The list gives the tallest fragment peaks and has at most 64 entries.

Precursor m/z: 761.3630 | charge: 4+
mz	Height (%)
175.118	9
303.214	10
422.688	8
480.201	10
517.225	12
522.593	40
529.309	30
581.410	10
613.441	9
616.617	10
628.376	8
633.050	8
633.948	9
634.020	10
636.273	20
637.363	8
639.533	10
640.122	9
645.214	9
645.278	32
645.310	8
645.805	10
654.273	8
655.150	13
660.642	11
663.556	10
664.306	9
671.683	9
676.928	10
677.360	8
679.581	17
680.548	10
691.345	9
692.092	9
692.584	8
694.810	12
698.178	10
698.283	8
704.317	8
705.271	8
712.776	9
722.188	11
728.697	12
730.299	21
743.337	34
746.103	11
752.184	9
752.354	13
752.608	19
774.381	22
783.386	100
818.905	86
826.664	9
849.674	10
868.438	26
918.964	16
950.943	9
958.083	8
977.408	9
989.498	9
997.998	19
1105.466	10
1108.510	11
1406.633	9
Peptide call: DKETESATDAGTTVAPSDTQSNAHVPEKR
Assignment confidence: 90%
Molecular formula: C123H200N38O52; Cleavages seen: 12 of 28; From protein: Uncharacterized protein (TGME49_205320, S8GN45); Measured neutral mass: 3041.423 Da; Order not fixed by the main ion series: D1-D9, P16-S17, D18-H24, P26-E27
Peak annotations:
- 175.118: y1
- 303.214: y2
- 422.688: b8-H2O^2+
- 480.201: b9-H2O^2+
- 522.593: y14^3+
- 529.309: y4
- 628.376: y5
- 645.278: b13-H2O^2+
- 691.345: y12^2+
- 694.810: b14-H2O^2+
- 774.381: y14-H2O^2+
- 783.386: y14^2+
- 818.905: y15^2+
- 868.438: y16^2+
- 918.964: y17^2+
- 977.408: b9
- 997.998: y19^2+
- 1105.466: b11
- 1406.633: b14

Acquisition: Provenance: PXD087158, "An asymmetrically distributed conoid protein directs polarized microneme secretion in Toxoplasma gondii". Sample from Toxoplasma gondii ME49. The protease used was trypsin.